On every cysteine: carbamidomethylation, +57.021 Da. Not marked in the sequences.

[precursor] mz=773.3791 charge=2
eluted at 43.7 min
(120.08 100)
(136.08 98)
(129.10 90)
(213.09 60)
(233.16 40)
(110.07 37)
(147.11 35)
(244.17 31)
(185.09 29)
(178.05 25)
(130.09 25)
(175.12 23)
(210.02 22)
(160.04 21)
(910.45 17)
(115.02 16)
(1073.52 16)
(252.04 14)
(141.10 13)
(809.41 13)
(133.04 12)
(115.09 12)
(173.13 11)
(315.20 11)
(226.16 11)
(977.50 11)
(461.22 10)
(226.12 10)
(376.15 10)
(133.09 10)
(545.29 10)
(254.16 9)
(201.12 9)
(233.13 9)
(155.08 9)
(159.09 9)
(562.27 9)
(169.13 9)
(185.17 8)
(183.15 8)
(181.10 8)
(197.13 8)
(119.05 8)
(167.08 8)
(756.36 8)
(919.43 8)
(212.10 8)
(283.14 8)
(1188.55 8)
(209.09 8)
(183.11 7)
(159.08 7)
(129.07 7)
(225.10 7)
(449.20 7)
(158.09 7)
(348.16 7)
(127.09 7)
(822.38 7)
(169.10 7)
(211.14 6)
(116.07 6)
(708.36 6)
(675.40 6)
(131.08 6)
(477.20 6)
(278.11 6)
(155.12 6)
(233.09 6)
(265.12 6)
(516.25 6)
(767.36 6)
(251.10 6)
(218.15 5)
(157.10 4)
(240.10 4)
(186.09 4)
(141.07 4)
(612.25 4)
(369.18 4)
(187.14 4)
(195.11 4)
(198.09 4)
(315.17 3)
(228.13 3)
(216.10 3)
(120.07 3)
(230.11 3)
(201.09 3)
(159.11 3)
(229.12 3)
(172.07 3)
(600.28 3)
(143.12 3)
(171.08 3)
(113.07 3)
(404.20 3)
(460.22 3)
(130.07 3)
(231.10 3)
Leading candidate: LFPDYTTYTEAPK (very high, 99%)
Modified residues: none; Chemical formula: C73H104N14O23; Calculated mass: 1544.7399 Da; Error: +2.4 ppm; Residues whose order the peaks leave open: L1-P3, T9-E10
Labelled peaks: 147.11 -> y(1), 244.17 -> y(2), 315.20 -> y(3), 545.29 -> y(5), 708.36 -> y(6), 809.41 -> y(7), 910.45 -> y(8), 1073.52 -> y(9), 1188.55 -> y(10), 129.10 -> y(1)-H2O, 130.09 -> y(1)-NH3, 226.16 -> y(2)-H2O, 233.16 -> a(2), 376.15 -> internal-PDY, 477.20 -> internal-PDYT, 120.08 -> immonium F, 136.08 -> immonium Y

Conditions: Sample from Xenopus laevis. Sample details: material: oocyte lysate, cross-linked, size-exclusion void-volume fractions; time: stage II oocyte. Proteolysis: trypsin. Instrument | Q Exactive.